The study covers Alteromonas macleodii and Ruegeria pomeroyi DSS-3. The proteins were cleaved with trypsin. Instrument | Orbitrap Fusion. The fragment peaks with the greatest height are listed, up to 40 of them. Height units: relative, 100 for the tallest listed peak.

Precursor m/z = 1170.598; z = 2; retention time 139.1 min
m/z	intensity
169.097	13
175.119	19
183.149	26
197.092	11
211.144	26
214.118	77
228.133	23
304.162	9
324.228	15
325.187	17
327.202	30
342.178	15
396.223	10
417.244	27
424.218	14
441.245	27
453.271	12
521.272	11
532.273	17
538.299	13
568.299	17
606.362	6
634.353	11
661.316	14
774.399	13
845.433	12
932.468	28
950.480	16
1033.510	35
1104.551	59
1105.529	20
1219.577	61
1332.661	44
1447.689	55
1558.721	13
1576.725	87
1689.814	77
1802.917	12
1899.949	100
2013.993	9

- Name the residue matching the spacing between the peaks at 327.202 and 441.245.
  A difference of 114.043 is observed; it matches asparagine (N), residue mass 114.043.

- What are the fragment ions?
  y1 +R 175.12; y2 +E 304.16; y3 +L 417.24; y4 +D 532.27; y5 +E 661.32; y6 +L 774.40; y7 +A 845.43; y8 +S 932.47; y9 +T 1033.51; y10 +A 1104.55; y11 +D 1219.58; y12 +L 1332.66; y13 +D 1447.69; y14 +E 1576.73; y15 +L 1689.81; y17 +PI 1899.95; y17^2+ 950.48; y18 +N 2013.99; b2 +VN 214.12; b3 +L 327.20; b4 +N 441.25; b5 +P 538.30; y14-H2O 1558.72; b2-NH3 197.09; b4-NH3 424.22; b5-NH3 521.27; b6-NH3 634.35; PI-CO internal 183.15; PI internal 211.14; NL internal 228.13; PIL internal 324.23; LNP internal 325.19; NLN internal 342.18; PILE internal 453.27; PILED internal 568.30

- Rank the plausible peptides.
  {"VNLNPILEDLDATSALEDLER": "almost certain, 99%"}

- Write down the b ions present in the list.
  b2, b3, b4 and b5.

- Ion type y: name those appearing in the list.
  y1, y2, y3, y4, y5, y6, y7, y8, y9, y10, y11, y12, y13, y14, y15, y17 and y18.

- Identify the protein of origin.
  Autoinducer-binding transcriptional regulator LuxR (luxR-1, Q5LXF5, Ruegeria pomeroyi), residues 5 to 25.